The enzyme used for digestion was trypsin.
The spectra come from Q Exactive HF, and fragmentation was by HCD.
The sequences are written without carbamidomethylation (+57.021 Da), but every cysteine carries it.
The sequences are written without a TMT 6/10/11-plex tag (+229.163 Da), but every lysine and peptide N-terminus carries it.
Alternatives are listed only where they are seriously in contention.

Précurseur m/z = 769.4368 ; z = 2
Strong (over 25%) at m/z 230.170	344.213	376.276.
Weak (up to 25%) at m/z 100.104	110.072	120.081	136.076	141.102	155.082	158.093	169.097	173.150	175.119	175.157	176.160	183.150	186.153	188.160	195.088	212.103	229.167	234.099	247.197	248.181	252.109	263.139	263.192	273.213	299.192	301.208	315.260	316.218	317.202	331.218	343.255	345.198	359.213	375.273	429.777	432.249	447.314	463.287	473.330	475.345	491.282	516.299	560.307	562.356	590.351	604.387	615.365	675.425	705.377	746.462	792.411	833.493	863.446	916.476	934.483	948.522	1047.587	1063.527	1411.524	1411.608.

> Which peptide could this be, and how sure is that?
NFVDSAAEVK [confident, 99%]

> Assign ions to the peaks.
120.081 imm. F; 230.170 cleaved tag; 316.218 a1; 344.213 b1; 376.276 y1; 463.287 a2; 475.345 y2; 491.282 b2; 562.356 a3; 590.351 b3; 604.387 y3; 675.425 y4; 705.377 b4; 746.462 y5; 792.411 b5; 833.493 y6; 863.446 b6; 916.476 b7-H2O; 934.483 b7; 948.522 y7; 1047.587 y8; 1063.527 b8

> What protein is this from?
cGMP-dependent protein kinase (EHUX00137_LOCUS19268, A0A7S3SES2), residues 57 to 66; it is shared, with other genes numbering 4.

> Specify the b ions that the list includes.
b1, b2, b3, b4, b5, b6, b7 and b8.

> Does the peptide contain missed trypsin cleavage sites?
Count: 0.

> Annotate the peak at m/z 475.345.
The ion observed at m/z 475.345 is y2. It represents the last 2 residues (VK), charge 1+.